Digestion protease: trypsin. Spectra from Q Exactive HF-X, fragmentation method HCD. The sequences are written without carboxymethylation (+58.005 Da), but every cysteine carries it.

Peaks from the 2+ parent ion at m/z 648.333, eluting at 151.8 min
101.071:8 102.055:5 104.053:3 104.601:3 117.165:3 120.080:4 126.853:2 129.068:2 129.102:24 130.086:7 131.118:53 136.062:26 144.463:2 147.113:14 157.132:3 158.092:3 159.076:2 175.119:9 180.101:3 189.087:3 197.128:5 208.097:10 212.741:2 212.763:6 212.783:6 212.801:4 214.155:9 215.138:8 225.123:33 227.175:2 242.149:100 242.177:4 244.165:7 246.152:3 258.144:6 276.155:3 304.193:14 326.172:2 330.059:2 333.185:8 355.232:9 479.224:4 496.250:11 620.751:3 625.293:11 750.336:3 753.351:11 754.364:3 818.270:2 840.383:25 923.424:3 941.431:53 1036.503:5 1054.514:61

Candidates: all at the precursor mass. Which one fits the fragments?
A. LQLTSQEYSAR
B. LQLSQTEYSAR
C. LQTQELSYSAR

Answer: A, LQLTSQEYSAR. Counting the matched b and y ions gives 11 for A, 9 for B and 6 for C.

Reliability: firm
Matched peaks: 242.15 b2; 1054.51 y9; 941.43 y8; 225.12 b2-NH3; 840.38 y7; 625.29 y5; 496.25 y4; 753.35 y6; 355.23 b3; 214.16 a2; 175.12 y1; 333.19 y3; 101.07 imm Q; 215.14 internal LT; 197.13 internal LT-H2O; 1036.50 y9-H2O; 102.06 imm E; 479.22 y4-NH3; 923.42 y8-H2O; 158.09 y1-NH3; 246.15 y2; 189.09 internal TS; 159.08 internal SA